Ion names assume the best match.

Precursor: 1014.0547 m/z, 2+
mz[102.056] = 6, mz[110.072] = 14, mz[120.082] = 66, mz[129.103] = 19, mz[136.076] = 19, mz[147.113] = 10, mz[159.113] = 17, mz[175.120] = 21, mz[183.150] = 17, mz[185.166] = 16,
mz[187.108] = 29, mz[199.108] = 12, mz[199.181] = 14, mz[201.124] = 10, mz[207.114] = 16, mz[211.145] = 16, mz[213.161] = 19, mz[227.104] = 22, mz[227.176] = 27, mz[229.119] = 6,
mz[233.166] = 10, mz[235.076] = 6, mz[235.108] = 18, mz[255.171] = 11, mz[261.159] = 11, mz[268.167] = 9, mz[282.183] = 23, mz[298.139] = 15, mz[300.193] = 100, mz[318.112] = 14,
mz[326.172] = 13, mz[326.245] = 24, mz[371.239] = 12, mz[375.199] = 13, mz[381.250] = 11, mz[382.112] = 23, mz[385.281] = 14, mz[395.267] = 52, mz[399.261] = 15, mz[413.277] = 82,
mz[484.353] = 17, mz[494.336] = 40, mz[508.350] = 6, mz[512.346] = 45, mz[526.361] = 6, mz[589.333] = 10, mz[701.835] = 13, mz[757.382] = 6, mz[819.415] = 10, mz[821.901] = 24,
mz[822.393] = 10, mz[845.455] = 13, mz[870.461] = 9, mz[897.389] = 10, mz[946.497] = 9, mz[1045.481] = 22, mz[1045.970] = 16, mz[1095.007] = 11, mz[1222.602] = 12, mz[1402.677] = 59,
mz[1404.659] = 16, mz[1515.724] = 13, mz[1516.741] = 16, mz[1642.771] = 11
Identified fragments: y1 +K at 147.113, y2 +N at 261.159, y3 +N at 375.199, y5 +TI at 589.333, y7 +TE at 819.415, y12 at 1402.677, y12^2 at 701.835, b2 +SV at 187.108, b3 +L at 300.193, b4 +L at 413.277, b5 +V at 512.346, y1-H2O at 129.103, b3-H2O at 282.183, b4-H2O at 395.267, b5-H2O at 494.336, a2 at 159.113, a4 at 385.281, a5 at 484.353, int. LP-CO at 183.150, int. VL-CO at 185.166, int. PE-CO at 199.108, int. LL-CO at 199.181, int. LD-CO at 201.124, int. LP at 211.145, int. VL at 213.161, int. PE at 227.104, int. LL at 227.176, int. LD at 229.119, int. VLL at 326.245, imm(E) at 102.056
Shortlist:
1. SVLLVLPEELDTETINNK, probability 99%
Mods: none | Calculated monoisotopic mass: 2026.0834 Da | Error: +5.6 ppm | Explained intensity: 60% | Protein: Serine beta-lactamase-like protein LACTB, mitochondrial (LACTB, P83111) | Residues: 494-511 | Protein's organism: Homo sapiens | Neutral mass: 2026.095 Da

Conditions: Species: Homo sapiens. Conditions of this sample: method: Q Exactive, LC-MS/MS. Note that fragmentation was by HCD.